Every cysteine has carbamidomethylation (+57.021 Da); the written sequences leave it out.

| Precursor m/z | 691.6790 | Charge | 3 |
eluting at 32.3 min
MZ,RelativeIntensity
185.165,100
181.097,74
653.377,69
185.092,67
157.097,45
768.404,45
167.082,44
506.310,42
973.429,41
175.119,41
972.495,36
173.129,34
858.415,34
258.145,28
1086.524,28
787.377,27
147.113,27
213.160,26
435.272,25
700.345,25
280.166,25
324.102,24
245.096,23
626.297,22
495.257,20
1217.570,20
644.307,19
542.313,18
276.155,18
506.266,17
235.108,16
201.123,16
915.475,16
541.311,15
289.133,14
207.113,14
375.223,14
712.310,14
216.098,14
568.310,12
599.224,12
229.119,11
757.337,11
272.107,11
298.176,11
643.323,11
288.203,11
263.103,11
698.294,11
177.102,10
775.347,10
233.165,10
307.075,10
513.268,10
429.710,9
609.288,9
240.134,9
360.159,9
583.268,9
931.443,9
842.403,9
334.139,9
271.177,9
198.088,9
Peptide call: LVPSLGGTMMLDASGHMVEK, probability 99%
Mods: none
Mass error: +2.3 ppm
Explained intensity: 34%
Bond coverage: 11 of 19
What each peak is: 147.113 = y1+; 276.155 = y2+; 375.223 = y3+; 506.266 = y4+; 643.323 = y5+; 700.345 = y6+; 787.377 = y7+; 858.415 = y8+; 429.710 = y8++; 1086.524 = y10+; 1217.570 = y11+; 609.288 = y11++; 213.160 = b2+; 258.145 = y2-H2O+; 626.297 = y5-NH3+; 185.165 = a2+; 198.088 = int GGT-H2O; 216.098 = int GGT; 280.166 = int PSL-H2O; 298.176 = int PSL; 360.159 = int MLD; 513.268 = int PSLGGT

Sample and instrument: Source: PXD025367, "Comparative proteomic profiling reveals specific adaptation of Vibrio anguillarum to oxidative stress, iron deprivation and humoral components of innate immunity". Experimental condition: organism: Vibrio anguillarum. Protein digestion was performed with trypsin. Which instrument and fragmentation? Q Exactive and HCD.